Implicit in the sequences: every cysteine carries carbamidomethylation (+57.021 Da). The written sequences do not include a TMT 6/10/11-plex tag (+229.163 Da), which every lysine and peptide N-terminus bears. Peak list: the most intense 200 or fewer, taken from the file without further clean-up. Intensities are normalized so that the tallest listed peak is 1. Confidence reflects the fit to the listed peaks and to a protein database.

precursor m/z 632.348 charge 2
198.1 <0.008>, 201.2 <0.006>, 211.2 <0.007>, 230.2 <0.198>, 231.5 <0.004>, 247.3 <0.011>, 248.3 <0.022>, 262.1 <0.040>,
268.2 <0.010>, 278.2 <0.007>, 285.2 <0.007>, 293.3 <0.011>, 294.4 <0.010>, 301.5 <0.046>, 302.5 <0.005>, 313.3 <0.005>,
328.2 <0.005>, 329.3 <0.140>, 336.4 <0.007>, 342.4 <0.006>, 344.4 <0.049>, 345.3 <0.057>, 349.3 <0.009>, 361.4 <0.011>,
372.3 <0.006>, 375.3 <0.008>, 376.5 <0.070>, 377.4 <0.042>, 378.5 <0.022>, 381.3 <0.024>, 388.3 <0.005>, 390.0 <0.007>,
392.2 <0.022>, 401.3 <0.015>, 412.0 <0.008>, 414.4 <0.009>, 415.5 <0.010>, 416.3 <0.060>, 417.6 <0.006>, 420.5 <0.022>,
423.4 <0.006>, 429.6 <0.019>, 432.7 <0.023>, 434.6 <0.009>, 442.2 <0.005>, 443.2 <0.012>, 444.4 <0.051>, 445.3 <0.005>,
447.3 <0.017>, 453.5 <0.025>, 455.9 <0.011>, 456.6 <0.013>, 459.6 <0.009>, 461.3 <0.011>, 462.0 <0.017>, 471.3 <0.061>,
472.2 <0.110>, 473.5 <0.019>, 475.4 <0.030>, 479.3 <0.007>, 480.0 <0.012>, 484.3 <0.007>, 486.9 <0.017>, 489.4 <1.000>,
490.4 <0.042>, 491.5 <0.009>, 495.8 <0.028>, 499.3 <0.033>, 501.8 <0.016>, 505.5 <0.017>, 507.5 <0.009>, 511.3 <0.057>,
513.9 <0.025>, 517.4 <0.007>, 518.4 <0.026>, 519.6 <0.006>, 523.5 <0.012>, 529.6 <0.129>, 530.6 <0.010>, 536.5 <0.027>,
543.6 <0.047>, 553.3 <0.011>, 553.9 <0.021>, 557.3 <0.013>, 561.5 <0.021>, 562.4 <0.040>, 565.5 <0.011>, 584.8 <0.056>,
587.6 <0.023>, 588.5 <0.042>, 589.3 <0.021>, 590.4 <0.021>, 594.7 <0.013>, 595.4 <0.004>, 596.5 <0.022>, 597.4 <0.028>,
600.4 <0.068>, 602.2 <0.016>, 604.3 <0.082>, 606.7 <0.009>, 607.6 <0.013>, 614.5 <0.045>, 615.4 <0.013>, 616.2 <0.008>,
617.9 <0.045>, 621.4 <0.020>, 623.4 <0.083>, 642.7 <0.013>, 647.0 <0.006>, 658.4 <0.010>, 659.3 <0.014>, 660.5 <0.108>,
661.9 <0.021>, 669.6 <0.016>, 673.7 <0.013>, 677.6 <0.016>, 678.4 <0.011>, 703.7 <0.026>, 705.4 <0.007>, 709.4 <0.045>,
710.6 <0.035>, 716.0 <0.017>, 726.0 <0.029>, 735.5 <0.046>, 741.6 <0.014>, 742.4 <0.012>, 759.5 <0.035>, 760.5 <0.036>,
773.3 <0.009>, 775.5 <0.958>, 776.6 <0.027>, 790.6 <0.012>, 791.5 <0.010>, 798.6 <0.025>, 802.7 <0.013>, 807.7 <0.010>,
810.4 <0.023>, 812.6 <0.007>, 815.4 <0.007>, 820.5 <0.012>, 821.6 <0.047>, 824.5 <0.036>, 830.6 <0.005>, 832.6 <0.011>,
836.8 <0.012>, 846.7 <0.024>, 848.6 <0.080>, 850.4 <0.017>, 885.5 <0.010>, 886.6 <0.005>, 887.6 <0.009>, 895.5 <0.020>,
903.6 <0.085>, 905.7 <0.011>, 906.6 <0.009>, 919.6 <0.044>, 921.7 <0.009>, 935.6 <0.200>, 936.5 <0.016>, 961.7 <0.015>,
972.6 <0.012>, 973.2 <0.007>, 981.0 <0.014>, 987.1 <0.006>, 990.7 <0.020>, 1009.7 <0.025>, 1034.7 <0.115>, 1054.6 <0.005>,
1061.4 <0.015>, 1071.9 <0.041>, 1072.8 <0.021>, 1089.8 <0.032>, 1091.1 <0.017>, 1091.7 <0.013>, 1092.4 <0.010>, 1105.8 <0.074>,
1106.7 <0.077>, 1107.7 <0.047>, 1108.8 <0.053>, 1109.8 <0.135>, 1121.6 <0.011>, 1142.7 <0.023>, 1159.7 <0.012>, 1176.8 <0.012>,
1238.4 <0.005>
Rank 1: VSLMDQSVR - 0.99
Modified residues: only the fixed ones
Formula: C50[13C]4H95N14[15N]O17S
Calculated monoisotopic mass: 1262.6856 Da
Explained intensity: 46%
Bond coverage: 8 of 8
Source protein: Striated muscle-specific serine/threonine-protein kinase (Speg, Q62407)
Observed mass: 1262.681 Da
Identified fragments:
mz,ion
329.3,b1+
471.3,y4-H2O+
489.4,y4+
490.4,y4+ M+1
511.3,b3-H2O+
529.6,b3+
530.6,b3+ M+1
604.3,y5+
623.4,parent-H2O++
660.5,b4+
735.5,y6+
775.5,b5+
776.6,b5+ M+1
848.6,y7+
903.6,b6+
935.6,y8+
936.5,y8+ M+1
990.7,b7+
1089.8,b8+

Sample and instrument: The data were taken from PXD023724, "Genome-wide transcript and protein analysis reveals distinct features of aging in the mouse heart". Sample species: Mus musculus. Conditions of this sample: strain: Diversity Outbred; material: heart; mixed in run: 10 mice of ages 6, 12 and 18 months, both sexes. The digest was prepared with trypsin. Peptides were fragmented with CID and the spectra were recorded on Orbitrap Fusion. Low-resolution MS/MS; allow 0.5 m/z on fragment masses.